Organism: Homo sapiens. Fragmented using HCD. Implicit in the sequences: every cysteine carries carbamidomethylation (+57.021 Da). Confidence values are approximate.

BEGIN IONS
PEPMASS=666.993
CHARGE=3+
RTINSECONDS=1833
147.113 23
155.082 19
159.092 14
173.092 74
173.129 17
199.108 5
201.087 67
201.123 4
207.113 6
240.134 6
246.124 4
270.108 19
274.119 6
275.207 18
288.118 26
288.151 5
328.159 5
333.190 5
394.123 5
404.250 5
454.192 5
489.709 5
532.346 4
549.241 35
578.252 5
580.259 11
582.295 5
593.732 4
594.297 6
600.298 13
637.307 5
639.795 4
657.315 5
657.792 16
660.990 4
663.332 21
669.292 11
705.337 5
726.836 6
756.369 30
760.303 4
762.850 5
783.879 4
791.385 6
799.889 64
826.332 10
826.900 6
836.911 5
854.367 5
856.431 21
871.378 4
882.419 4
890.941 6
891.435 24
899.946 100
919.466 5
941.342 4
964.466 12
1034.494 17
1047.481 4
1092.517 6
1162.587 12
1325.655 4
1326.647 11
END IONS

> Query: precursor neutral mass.
Result 1997.957 Da; calc: (m/z − 1.00728) × 3.

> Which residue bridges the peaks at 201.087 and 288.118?
The distance between the peaks is 87.031, which fits the residue mass of serine (S), 87.032.

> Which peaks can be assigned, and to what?
147.113 is y1, 275.207 is y2, 404.250 is y3, 532.346 is y4, 919.466 is y7, 1034.494 is y8, 1162.587 is y9, 1325.655 is y10, 663.332 is y10 2+, 756.369 is y11 2+, 799.889 is y12 2+, 856.431 is y13 2+, 899.946 is y14 2+, 600.298 is y14 3+, 964.466 is y15 2+, 201.087 is b2, 288.118 is b3, 890.941 is y14-H2O 2+, 891.435 is y14-NH3 2+, 270.108 is b3-H2O, 854.367 is b14-NH3 2+, 173.092 is a2, 660.990 is precursor-H2O 3+, 173.129 is int. SL-CO, 201.123 is int. SL, 246.124 is int. SW-CO, 274.119 is int. SW, 159.092 is imm(W)

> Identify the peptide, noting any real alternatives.
AESLSWYKDEEEKEKK
Match confidence: high, 99%